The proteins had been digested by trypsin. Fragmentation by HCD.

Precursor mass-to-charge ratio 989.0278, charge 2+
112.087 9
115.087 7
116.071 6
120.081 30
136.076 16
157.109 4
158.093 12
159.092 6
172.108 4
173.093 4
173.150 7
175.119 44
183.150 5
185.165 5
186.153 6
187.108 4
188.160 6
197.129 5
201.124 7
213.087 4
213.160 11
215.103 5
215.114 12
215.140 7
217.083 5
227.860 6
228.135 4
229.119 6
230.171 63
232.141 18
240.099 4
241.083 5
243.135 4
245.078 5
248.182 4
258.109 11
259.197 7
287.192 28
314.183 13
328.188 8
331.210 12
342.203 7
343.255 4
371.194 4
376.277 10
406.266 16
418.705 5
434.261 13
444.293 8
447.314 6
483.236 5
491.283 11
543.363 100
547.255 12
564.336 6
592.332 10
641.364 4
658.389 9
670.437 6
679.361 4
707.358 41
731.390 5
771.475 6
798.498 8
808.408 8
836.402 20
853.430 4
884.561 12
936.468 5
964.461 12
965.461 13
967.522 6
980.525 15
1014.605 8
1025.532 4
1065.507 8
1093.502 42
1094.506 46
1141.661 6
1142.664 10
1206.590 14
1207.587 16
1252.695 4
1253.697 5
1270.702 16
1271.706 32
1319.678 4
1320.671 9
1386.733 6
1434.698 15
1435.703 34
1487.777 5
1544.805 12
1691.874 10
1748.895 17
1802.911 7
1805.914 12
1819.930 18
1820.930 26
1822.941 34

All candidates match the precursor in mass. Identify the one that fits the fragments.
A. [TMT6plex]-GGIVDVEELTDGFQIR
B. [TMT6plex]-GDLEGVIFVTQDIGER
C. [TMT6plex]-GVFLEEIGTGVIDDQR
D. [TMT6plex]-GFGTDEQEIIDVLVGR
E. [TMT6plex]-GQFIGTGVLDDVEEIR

D, namely [TMT6plex]-GFGTDEQEIIDVLVGR.

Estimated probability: 99%
Peak assignments:
112.087,imm. R-NH3
120.081,imm. F
157.109,y1-H2O
158.093,y1-NH3
175.119,y1
185.165,VL-CO internal
187.108,DV-CO internal
201.124,ID-CO internal
213.160,VL internal
215.103,DV internal
215.114,y2-NH3
215.140,EI-CO internal
217.083,TD internal
229.119,ID internal
230.171,cleaved tag
232.141,y2
240.099,EQ-H2O internal
243.135,EI internal
245.078,DE internal
258.109,EQ internal
259.197,a1
287.192,b1
314.183,y3-NH3
328.188,IDV internal
331.210,y3
342.203,IID internal
371.194,QEI internal
406.266,a2
434.261,b2
444.293,y4
491.283,b3
543.363,y5
564.336,a4
592.332,b4
641.364,y6-NH3
658.389,y6
679.361,a5
707.358,b5
771.475,y7
808.408,a6
836.402,b6
884.561,y8
936.468,a7
964.461,b7
965.461,b7 isotope
980.525,p-NH3²⁺
1065.507,a8
1093.502,b8
1094.506,b8 isotope
1141.661,y10
1206.590,b9
1207.587,b9 isotope
1252.695,y11-H2O
1253.697,y11-H2O isotope
1270.702,y11
1319.678,b10
1434.698,b11